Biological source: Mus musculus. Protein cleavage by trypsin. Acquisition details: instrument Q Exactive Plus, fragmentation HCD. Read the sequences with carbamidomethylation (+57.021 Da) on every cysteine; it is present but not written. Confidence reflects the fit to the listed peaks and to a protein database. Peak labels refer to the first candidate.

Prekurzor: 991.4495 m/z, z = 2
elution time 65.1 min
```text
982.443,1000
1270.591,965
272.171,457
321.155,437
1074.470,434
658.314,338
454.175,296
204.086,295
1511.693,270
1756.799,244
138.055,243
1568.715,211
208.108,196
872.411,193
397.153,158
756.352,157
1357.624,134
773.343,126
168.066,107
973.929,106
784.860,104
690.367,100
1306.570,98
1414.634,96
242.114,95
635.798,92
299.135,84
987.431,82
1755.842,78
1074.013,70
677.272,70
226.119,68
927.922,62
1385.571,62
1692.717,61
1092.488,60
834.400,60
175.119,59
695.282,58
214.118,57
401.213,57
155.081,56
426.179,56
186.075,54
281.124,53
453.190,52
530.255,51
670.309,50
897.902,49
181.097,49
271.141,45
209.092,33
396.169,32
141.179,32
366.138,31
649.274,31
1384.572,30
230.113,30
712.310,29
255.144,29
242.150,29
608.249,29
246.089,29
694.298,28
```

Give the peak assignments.
175.119 is y1 +R, 272.171 is y2 +P, 401.213 is y3 +E, 530.255 is y4 +E, 658.314 is y5 +Q, 773.343 is y6 +D, 872.411 is y7 +V, 987.431 is y8 +D, 1074.470 is y9 +S, 1270.591 is y11 +PV, 635.798 is y11²⁺, 1357.624 is y12 +S, 1414.634 is y13 +G, 1511.693 is y14 +P, 756.352 is y14²⁺, 1568.715 is y15 +G, 784.860 is y15²⁺, 226.119 is b2 +QP, 712.310 is b8, 670.309 is y12-H2O²⁺, 208.108 is b2-H2O, 209.092 is b2-NH3, 396.169 is b4-H2O, 397.153 is b4-NH3, 453.190 is b5-H2O, 454.175 is b5-NH3, 608.249 is b7-NH3, 694.298 is b8-H2O, 695.282 is b8-NH3, 1306.570 is b14-H2O, 1692.717 is b17-H2O, 255.144 is a3, 982.443 is prec-H2O²⁺, 155.081 is internal PG, 242.114 is internal PGS, 246.089 is internal GMG, 299.135 is internal GPGS

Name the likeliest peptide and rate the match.
QPGMGPGSPVSDVDQEEPR
Confidence: 99%

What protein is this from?
Phospholipid phosphatase-related protein type 3 (Plppr3, Q7TPB0), residues 634 to 652.

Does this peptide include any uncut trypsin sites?
No missed sites.

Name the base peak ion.
m/z 982.443 is assigned as prec-H2O²⁺, that is, the whole peptide after loss of water.